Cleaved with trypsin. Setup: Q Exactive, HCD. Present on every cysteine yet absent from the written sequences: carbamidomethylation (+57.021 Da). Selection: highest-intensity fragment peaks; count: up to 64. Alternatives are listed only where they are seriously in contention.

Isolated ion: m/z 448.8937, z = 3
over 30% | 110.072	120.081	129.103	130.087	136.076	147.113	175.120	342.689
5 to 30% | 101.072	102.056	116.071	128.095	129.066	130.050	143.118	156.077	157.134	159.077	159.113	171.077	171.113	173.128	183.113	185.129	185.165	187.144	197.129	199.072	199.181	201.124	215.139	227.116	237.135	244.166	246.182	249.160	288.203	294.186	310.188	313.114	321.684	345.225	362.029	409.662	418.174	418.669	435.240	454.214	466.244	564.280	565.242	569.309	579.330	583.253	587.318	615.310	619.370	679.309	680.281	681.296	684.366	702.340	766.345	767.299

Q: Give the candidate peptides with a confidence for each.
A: VHTQLSDEM[Oxidation]IR
Reliability: 99%

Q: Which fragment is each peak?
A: 175.120 (y1) | 288.203 (y2) | 435.240 (y3) | 564.280 (y4) | 679.309 (y5) | 766.345 (y6) | 237.135 (b2) | 466.244 (b4) | 579.330 (b5) | 615.310 (y5-CH4SO) | 702.340 (y6-CH4SO) | 310.188 (a3) | 101.072 (imm. Q) | 102.056 (imm. E) | 110.072 (imm. H)